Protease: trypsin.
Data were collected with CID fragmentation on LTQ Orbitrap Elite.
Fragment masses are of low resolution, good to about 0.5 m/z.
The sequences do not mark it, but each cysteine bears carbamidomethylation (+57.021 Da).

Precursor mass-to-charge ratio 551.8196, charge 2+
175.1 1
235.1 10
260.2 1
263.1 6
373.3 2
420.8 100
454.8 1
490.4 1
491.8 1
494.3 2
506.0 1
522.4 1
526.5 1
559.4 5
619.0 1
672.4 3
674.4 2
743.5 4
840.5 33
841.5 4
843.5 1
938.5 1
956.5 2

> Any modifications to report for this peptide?
No, none.

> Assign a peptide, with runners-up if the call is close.
DFPALWLLK
Probability: 0.99

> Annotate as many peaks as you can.
a2 = 235.1, y2 = 260.2, b2 = 263.1, y3 = 373.3, y7(2+) = 420.8, y4 = 559.4, y5 = 672.4, y6 = 743.5, y7 = 840.5, y7 iso1 = 841.5, b8-H2O = 938.5, b8 = 956.5

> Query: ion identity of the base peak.
That peak, m/z 420.8, is y7(2+): the last 7 residues (PALWLLK), charge 2+.

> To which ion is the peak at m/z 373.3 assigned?
m/z 373.3 is identified as y3, representing the last 3 residues (LLK), charge 1+.